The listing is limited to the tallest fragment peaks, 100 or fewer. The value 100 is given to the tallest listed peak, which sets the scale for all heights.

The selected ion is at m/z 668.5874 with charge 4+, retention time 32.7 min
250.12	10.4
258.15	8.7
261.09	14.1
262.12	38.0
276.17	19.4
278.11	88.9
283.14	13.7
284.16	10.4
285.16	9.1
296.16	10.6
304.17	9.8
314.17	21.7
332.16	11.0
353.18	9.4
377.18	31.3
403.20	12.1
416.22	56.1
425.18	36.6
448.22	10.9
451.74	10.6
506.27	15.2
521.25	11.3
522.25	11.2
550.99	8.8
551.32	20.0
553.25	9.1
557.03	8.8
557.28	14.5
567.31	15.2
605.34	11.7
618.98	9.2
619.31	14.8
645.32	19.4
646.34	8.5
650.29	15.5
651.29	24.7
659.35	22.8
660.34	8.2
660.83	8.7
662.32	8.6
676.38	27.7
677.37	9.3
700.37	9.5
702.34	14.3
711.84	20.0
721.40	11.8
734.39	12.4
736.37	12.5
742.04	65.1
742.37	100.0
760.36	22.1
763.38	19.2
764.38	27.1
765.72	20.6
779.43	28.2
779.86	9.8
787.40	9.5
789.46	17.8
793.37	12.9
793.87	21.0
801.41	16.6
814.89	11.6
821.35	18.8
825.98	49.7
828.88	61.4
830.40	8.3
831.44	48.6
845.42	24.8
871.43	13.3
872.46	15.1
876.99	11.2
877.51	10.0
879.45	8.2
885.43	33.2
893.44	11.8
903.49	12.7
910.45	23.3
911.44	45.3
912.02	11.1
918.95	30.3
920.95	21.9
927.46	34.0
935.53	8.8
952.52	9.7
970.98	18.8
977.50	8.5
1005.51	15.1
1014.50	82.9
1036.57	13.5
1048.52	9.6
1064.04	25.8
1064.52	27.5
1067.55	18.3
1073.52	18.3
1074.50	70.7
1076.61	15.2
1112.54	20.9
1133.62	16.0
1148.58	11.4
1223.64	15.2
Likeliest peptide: YNVAPVSSPIEVQYAIAPGTAMVQK plus a potassium ion in place of a proton (+37.956 Da), site not determined (confidence 0.40)
Precursor neutral mass: 2670.320 Da
Ion assignments: {"y6": 677.37, "y7": 734.39, "y8": 831.44, "y8^2": 416.22, "y9^2": 451.74, "y17^2": 927.46, "y18^2": 970.98, "y19^2": 1014.50, "b2": 278.11, "b3": 377.18, "b4": 448.22, "y2-NH3": 258.15, "y6-H2O": 659.35, "y6-NH3": 660.34, "y17-NH3^2": 918.95, "b2-NH3": 261.09, "a2": 250.12, "internal PVS": 284.16, "internal NVA": 285.16, "internal TAMV": 403.20, "internal PGTAMV": 557.28}

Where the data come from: organism=Myxococcus xanthus DK 1622. Sample conditions: strain: DK1622 background; material: cells. The peptides result from digestion with trypsin. Setup: Orbitrap Exploris 480, HCD.